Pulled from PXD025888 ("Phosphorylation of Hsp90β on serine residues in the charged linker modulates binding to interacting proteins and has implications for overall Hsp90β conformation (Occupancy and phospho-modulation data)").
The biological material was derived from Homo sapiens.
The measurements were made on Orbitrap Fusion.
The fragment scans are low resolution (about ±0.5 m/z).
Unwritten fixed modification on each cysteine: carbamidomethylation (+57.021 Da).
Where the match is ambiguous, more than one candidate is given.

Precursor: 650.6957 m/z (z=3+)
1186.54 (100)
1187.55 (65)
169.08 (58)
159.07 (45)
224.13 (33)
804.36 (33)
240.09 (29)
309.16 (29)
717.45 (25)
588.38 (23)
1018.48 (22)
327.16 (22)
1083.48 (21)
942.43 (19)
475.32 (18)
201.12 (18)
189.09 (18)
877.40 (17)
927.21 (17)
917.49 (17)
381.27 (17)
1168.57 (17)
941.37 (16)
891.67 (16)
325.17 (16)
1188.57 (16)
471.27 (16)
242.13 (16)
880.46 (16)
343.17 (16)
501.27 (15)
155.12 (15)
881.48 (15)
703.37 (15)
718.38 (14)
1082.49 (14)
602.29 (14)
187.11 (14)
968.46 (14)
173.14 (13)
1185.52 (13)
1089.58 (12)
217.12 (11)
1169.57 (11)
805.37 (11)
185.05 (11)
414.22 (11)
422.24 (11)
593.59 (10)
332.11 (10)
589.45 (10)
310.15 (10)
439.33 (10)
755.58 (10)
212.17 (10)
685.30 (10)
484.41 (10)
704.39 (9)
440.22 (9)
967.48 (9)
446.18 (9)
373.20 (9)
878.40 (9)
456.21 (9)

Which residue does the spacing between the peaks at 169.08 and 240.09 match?
Observed 71.01, residue mass 71.04, matched to alanine (A).

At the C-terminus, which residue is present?
Lysine, i.e. K.

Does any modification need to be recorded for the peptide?
Yes. Mods: a heavy SILAC label on K8 and a heavy SILAC label on K20.

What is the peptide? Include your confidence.
PAASITSK[Label:13C(6)15N(2)]PATLTTTSATSK[Label:13C(6)15N(2)] (prob. 0.99)

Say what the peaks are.
155.12 y1
169.08 b2
212.17 a3
224.13 y2-H2O
240.09 b3
242.13 y2
309.16 b4-H2O
325.17 y3-H2O
327.16 b4
343.17 y3
414.22 y4
422.24 b5-H2O
501.27 y5
602.29 y6
685.30 y7-H2O
703.37 y7
804.36 y8
805.37 y8 isotope
891.67 y18++
917.49 y9
927.21 y19++
1018.48 y10
1089.58 y11
1186.54 y12
1187.55 y12 isotope